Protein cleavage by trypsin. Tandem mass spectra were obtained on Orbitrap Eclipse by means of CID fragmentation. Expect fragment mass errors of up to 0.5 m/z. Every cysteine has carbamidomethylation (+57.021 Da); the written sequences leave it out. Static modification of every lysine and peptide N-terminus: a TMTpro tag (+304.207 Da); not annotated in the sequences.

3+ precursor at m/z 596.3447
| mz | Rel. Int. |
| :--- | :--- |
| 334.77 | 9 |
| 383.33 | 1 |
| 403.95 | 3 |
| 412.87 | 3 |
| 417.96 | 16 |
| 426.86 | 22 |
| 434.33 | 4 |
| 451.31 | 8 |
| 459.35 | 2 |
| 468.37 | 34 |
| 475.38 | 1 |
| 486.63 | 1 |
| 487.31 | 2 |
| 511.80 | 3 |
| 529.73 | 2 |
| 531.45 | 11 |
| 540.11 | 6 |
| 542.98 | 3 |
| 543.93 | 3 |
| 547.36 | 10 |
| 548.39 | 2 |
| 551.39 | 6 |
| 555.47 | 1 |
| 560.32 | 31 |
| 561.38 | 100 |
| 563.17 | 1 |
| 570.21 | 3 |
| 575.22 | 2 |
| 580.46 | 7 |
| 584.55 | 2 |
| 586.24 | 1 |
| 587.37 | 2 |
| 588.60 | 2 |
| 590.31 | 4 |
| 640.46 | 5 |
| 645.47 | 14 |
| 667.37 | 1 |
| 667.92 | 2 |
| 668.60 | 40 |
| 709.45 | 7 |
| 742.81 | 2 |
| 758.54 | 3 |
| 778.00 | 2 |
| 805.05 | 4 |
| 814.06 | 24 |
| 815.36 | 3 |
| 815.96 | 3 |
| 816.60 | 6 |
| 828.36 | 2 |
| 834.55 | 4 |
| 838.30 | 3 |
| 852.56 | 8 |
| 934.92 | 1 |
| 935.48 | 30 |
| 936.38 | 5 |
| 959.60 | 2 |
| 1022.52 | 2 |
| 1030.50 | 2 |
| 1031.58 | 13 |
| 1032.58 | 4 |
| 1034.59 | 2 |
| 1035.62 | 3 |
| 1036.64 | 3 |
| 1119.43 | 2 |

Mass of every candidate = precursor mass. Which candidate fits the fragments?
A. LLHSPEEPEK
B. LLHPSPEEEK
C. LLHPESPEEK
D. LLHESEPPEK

LLHPSPEEEK, choice B. b and y ions with a match: 15 for A, 19 for B, 14 for C and 9 for D.

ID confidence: secure
Explained peaks:
334.77	b3^2+
417.96	b5-H2O^2+
426.86	b5^2+
434.33	y1-NH3
451.31	y1
468.37	y5^2+
511.80	y6^2+
531.45	b2
560.32	y7^2+
580.46	y2
640.46	a3
668.60	b3 or b9^2+
709.45	y3
834.55	b5-H2O
852.56	b5
935.48	y5
936.38	y5 isotope
1022.52	y6